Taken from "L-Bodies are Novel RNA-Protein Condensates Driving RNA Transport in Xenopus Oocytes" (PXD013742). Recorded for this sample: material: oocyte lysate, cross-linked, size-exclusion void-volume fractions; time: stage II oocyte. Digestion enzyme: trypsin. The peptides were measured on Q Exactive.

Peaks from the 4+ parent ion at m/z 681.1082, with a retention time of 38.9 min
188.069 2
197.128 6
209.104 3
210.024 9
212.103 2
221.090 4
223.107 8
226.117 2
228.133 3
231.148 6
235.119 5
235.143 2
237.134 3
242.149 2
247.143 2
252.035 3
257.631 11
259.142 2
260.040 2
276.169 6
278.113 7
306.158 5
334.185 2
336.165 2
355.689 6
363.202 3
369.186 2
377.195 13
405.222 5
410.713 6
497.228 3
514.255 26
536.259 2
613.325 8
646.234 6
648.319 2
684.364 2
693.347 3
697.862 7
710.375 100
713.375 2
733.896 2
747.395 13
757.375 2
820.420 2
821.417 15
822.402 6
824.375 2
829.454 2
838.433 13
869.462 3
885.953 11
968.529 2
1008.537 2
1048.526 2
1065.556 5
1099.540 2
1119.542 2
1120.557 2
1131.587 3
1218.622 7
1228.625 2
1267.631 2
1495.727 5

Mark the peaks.
197.128,int PV
209.104,int HA
221.090,int YG
226.117,int QP
228.133,int GGI
237.134,int VH
242.149,int IQ
257.631,y4++
259.142,b2-NH3
276.169,b2
278.113,int YGG
306.158,y2
334.185,int PVH
355.689,y6++
363.202,b3
377.195,y3
405.222,int PVHA
497.228,y4-NH3
514.255,y4
613.325,y5
693.347,y6-NH3
697.862,b12++
710.375,y6
747.395,b13++
820.420,b14-NH3++
821.417,y7-NH3
838.433,y7
885.953,b16++
1008.537,y9
1048.526,y10-NH3
1065.556,y10
1099.540,b9
1228.625,y11

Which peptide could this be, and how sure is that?
KFSYGTC(cam)VRPVVVYGGIQPVHAMR
How sure: 99%

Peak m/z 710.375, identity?
m/z 710.375 = y6; the last 6 residues (PVHAMR), charge 1+.